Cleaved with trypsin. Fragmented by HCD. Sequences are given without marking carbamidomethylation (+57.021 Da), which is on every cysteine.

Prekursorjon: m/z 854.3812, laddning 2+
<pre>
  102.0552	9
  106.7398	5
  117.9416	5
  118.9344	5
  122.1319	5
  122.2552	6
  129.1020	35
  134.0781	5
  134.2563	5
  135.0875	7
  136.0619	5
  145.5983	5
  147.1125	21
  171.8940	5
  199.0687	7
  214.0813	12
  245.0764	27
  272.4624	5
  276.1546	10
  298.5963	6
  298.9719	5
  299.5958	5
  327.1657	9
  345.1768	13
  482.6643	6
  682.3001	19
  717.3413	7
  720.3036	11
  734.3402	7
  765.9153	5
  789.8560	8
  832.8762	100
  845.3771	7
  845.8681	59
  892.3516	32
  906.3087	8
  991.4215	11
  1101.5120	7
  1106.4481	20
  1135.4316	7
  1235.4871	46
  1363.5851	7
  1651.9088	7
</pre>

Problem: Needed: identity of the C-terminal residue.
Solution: Lysine (K)

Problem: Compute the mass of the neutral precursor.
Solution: Neutral mass: 1706.748 Da; formula: (m/z − 1.00728) × 2.

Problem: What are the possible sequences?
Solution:
1) (carb)-STLKEDVGDEGEEEK, 0.99

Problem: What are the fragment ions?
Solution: {"y1": 147.11, "y2": 276.15, "y6": 720.30, "y8": 892.35, "y9": 991.42, "y10": 1106.45, "y11": 1235.49, "y12": 1363.59, "y12++": 682.30, "b3": 345.18, "b6": 717.34, "y1-H2O": 129.10, "b2-H2O": 214.08, "b3-H2O": 327.17, "parent-H2O++": 845.38, "parent-NH3++": 845.87, "ED internal": 245.08, "imm. E": 102.06}

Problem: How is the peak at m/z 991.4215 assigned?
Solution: It is y9 at m/z 991.4215: the last 9 residues (VGDEGEEEK), charge 1+.

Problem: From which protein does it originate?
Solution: Cytoplasmic dynein 1 heavy chain 1 (DYNC1H1, Q14204), residues 82 to 96.

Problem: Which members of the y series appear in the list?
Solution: y1, y2, y6, y8, y9, y10, y11 and y12.